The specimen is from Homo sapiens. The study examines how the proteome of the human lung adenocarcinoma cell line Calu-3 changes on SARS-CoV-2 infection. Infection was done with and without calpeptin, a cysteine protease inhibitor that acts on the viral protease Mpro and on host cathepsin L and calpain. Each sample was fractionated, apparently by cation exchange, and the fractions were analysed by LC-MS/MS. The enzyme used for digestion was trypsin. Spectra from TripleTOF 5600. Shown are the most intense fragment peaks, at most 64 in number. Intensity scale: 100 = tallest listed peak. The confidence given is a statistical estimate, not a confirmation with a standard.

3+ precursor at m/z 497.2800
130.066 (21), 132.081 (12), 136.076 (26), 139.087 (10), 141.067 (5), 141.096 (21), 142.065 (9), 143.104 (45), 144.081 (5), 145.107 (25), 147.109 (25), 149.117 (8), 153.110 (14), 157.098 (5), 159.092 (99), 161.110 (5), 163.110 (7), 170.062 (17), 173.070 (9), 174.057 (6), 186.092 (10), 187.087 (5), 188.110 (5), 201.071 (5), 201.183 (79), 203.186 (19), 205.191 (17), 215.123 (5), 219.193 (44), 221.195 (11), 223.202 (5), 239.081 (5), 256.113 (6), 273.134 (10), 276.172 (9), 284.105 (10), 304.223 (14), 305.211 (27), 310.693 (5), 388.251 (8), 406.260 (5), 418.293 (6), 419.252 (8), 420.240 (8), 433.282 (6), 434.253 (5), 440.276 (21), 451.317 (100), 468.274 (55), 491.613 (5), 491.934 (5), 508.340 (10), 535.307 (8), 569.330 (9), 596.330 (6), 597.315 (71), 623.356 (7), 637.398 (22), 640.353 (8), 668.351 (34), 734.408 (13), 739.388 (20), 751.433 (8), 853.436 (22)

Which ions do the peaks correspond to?
- y1, 451.317
- y2, 637.398
- y3, 751.433
- b1, 468.274
- b2, 597.315
- b3, 668.351
- b4, 739.388
- b5, 853.436
- y3-NH3, 734.408
- a1, 440.276
- a3, 640.353
- Imm-Y, 136.076
- Imm-W, 159.092
- whole tag, 305.211

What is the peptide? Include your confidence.
(+304.21)-YEAANWK(+304.21)
Confidence: almost certain

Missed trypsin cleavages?
Missed sites: 0.

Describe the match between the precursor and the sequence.
Calculated m/z 497.2802 implies an error of -0.3 ppm.

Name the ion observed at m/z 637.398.
The m/z 637.398 peak is y2, meaning the last 2 residues (WK), charge 1+.

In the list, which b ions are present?
b1, b2, b3, b4 and b5.